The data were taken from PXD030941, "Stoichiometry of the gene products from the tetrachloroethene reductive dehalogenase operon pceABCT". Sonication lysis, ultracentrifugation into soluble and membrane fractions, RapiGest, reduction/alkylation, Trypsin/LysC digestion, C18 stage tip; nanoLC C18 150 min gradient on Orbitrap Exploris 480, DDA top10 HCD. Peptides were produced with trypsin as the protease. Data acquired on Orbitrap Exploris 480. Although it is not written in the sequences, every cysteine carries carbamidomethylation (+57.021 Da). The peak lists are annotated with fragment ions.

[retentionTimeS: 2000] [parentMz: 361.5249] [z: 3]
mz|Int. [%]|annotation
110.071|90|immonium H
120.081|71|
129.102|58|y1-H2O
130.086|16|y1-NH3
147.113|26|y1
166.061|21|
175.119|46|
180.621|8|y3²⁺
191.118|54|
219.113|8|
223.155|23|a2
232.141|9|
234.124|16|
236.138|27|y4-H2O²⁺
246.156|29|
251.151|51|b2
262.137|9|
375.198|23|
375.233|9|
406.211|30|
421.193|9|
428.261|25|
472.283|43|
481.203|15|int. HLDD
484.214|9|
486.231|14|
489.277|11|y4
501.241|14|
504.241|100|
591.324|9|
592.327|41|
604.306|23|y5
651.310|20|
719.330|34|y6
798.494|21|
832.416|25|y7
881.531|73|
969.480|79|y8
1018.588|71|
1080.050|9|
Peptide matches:
1. LHLDDEGRK	secure, 99%
Modified residues: none
Formula: C45H75N15O16
Calculated mass: 1081.5516 Da
Mass error: +1.2 ppm
Intensity explained: 38%
Cleavages seen: 7 of 8
Cleavage: one end was not made by the enzyme
Order taken from the database: G7-R8